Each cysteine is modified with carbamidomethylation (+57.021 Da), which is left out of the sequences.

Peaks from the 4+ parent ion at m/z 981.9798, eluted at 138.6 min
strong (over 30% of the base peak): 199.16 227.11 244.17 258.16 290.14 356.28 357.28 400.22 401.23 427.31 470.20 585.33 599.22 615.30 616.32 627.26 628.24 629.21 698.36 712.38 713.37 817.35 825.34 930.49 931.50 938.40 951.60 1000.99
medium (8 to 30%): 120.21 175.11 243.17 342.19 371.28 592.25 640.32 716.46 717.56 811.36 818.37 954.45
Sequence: LIPDEQEIIEQTLCELVDEMSCHLVLTTGGTGPAR
How sure: 90%
Chemical formula: C166H274N44O59S3 | Theoretical neutral mass: 3923.8955 Da | Share of listed intensity explained: 40% | Cleavages seen: 12 of 34 | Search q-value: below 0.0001 | Order not shown by the fragments: P3-E7, I9-L16, D18-C22, H23-V25, G29-T31, G32-A34
Fragment ions: 175.11 is y1, 400.22 is y4, 615.30 is y7, 716.46 is y8, 817.35 is y9, 930.49 is y10, 640.32 is y13(2+), 951.60 is y18(2+), 1000.99 is y19(2+), 227.11 is b2, 825.34 is b7, 938.40 is b8, 199.16 is a2, 818.37 is y9 isotope, 931.50 is y10 isotope

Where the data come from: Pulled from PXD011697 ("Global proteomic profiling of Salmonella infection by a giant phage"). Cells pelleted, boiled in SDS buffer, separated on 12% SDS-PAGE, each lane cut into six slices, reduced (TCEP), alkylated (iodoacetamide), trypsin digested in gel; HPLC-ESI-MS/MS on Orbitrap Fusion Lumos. Sample conditions: organism: Salmonella enterica serovar Typhimurium; material: cells; medium: M9CA medium with glucose. Proteins were cut into peptides with trypsin. Spectra were acquired on Orbitrap Fusion Lumos. Fragment m/z values are accurate only to about 0.5.